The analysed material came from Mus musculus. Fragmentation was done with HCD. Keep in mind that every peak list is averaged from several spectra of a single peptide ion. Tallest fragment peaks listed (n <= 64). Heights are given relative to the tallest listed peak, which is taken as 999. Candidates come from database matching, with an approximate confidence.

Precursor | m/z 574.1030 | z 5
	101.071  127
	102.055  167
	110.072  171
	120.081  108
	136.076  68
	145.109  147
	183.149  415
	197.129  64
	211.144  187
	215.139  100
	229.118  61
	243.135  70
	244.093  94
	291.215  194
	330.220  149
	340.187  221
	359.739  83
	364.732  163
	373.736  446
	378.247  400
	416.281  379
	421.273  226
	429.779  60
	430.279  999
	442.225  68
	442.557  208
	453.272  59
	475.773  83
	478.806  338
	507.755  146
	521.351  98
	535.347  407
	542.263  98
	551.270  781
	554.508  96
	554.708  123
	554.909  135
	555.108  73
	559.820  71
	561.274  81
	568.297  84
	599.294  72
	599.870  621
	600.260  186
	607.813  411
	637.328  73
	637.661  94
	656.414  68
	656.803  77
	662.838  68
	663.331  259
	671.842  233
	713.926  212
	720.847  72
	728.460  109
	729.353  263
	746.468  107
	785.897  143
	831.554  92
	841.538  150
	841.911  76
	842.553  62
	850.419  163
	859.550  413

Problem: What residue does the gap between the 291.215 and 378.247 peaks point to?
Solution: Here the gap is 87.032, a match for serine (S) with its residue mass of 87.032.

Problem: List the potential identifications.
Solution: (+144.10)-IK(+144.10)ESLPIELDQLSGRGS(+79.97)C(+57.02)HSK(+144.10)
Posterior probability: 0.85
Competing matches: (+144.10)-IK(+144.10)ESLPIELDQLS(+79.97)GRGSC(+57.02)HSK(+144.10), probability 0.10; (+144.10)-IK(+144.10)ESLPIELDQLSGRGSC(+57.02)HS(+79.97)K(+144.10), probability 0.05
The site of the modification is ambiguous.

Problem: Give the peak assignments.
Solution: 101.071 Imm-Q, 102.055 Imm-E, 110.072 Imm-H, 145.109 intact tag, 183.149 int(LP-CO), 211.144 int(LP), 215.139 int(IE-CO), 229.118 int(LD), 243.135 int(IE), 244.093 int(DQ), 291.215 y1, 330.220 b3^2, 340.187 int(PIE), 364.732 b4-H2O^2, 373.736 b4^2, 378.247 y2, 421.273 b5-H2O^2, 430.279 b5^2, 453.272 int(LPIE), 478.806 b6^2, 507.755 y8-H3PO4^2, 535.347 b7^2, 551.270 y9-H3PO4^2, 554.508 parent-H3PO4^5, 554.708 parent-H3PO4^5 13C, 554.909 parent-H3PO4^5 13C2, 555.108 parent-H3PO4^5 13C3, 568.297 int(PIELD), 599.870 b8^2, 600.260 y9^2, 607.813 y10-H3PO4^2, 656.414 b9^2, 656.803 y10^2, 671.842 y11-H3PO4^2, 713.926 b10^2, 728.460 b4-H2O, 729.353 y12-H3PO4^2, 746.468 b4, 785.897 y13-H3PO4^2, 831.554 a5, 841.538 b5-H2O, 842.553 b5-H2O 13C, 850.419 y14-H3PO4^2, 859.550 b5